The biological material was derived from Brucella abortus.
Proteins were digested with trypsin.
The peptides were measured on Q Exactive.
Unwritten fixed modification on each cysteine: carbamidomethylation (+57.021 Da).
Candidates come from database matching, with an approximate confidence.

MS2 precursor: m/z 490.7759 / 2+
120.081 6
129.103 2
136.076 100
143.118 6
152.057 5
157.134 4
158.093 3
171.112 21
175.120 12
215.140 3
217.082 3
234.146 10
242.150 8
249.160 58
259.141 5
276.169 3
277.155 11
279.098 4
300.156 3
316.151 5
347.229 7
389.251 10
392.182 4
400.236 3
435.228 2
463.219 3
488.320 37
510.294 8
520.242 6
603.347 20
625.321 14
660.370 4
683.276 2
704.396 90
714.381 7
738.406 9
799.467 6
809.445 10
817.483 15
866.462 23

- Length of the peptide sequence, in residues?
  Peptide length = 8 residues.

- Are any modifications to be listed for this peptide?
  None to report.

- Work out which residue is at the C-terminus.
  Residue: arginine (R).

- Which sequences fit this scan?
  YLTDVLTR, probability 99%

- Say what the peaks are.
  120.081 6 ?
129.103 2 ?
136.076 100 Y immonium
143.118 6 ?
152.057 5 ?
157.134 4 ?
158.093 3 y(1)-NH3
171.112 21 ?
175.120 12 y(1)
215.140 3 LT internal
217.082 3 TD internal
234.146 10 ?
242.150 8 ?
249.160 58 a(2)
259.141 5 ?
276.169 3 y(2)
277.155 11 b(2)
279.098 4 ?
300.156 3 ?
316.151 5 TDV internal
347.229 7 ?
389.251 10 y(3)
392.182 4 ?
400.236 3 y(7)-H2O^2+
435.228 2 ?
463.219 3 ?
488.320 37 y(4)
510.294 8 ?
520.242 6 ?
603.347 20 y(5)
625.321 14 ?
660.370 4 ?
683.276 2 ?
704.396 90 y(6)
714.381 7 ?
738.406 9 ?
799.467 6 y(7)-H2O
809.445 10 ?
817.483 15 y(7)
866.462 23 ?

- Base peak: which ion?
  m/z 136.076 represents Y immonium, namely the immonium ion of tyrosine.

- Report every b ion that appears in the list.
  b2.

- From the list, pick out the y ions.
  y1, y2, y3, y4, y5, y6 and y7.